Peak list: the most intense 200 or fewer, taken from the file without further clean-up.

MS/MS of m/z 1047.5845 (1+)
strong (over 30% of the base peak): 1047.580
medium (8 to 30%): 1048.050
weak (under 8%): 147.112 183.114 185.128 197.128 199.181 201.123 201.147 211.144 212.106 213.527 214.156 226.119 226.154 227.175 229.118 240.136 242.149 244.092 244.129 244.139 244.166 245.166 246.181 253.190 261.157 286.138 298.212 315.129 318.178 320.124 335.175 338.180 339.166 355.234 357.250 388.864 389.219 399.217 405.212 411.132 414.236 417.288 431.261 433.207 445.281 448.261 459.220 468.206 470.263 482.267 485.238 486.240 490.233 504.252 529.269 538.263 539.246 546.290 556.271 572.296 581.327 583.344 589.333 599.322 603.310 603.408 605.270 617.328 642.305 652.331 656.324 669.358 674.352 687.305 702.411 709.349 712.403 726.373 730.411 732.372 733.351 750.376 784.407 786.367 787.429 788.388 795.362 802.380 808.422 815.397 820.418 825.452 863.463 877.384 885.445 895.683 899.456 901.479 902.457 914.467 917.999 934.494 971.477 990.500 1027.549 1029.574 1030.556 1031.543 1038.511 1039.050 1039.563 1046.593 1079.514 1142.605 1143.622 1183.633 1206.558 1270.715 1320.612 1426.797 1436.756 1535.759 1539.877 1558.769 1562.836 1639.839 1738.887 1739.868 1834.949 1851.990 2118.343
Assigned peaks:
147.11,y1 +K
261.16,y2 +N
318.18,y3 +G
431.26,y4 +L
546.29,y5 +D
603.31,y6 +G
750.38,y7 +F
863.46,y8 +I
934.49,y9 +A
185.13,b2 +LA
298.21,b3 +I
445.28,b4 +F
617.33,b6 +GD
730.41,b7 +L
787.43,b8 +G
901.48,b9 +N
529.27,y5-NH3
732.37,y7-H2O
733.35,y7-NH3
599.32,b6-H2O
712.40,b7-H2O
417.29,a4
589.33,a6
1029.57,precursor-H2O
1030.56,precursor-NH3
1047.58,precursor
201.12,DL-CO internal
229.12,DL internal
286.14,GDL internal
320.12,FGD internal
389.22,AIFG internal
433.21,IFGD internal
Putative peptide: LAIFGDLGNK
P(correct): 0.99
Other possibilities: -
Modified residues: none
Formula: C48H78N12O14
Calculated monoisotopic mass: 1046.5760 Da
Precursor mass error: +1.1 ppm
Measured neutral mass: 1046.577 Da
Residues the ladder does not order: none

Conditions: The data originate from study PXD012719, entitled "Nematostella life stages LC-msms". The sample comes from Nematostella vectensis. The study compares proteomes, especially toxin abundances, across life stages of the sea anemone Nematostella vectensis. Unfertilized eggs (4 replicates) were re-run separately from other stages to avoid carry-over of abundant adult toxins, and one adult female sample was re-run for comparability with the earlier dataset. Proteins were subjected to digestion with trypsin. Recorded on Q Exactive. Fragment peaks have been charge-reduced to 1+ wherever their charge could be determined.